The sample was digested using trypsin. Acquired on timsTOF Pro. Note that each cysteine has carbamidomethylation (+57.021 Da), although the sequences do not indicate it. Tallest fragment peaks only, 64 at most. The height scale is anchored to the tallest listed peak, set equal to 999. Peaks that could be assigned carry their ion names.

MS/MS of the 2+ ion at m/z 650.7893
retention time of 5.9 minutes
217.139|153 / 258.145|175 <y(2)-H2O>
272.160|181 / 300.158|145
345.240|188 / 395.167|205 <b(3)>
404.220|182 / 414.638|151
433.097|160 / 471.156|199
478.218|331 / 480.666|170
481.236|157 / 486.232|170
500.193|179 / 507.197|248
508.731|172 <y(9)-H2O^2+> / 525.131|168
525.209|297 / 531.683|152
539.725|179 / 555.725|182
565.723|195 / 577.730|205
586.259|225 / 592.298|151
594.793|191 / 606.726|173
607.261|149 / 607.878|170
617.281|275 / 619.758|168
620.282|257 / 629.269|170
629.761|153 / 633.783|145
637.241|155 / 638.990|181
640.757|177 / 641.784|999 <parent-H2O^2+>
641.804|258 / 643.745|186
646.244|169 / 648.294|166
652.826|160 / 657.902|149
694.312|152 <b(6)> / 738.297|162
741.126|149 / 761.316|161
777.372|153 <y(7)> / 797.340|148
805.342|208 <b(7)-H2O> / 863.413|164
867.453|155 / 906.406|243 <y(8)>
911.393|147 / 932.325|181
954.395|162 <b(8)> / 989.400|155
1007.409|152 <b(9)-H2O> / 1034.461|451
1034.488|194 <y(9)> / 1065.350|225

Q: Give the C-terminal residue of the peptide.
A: The residue is lysine (K).

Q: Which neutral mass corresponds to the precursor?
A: The m/z less the proton mass (1.00728), all multiplied by 2, is 1299.564 Da.

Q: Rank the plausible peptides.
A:
- EHQEAVEMAEK (prob. 99%)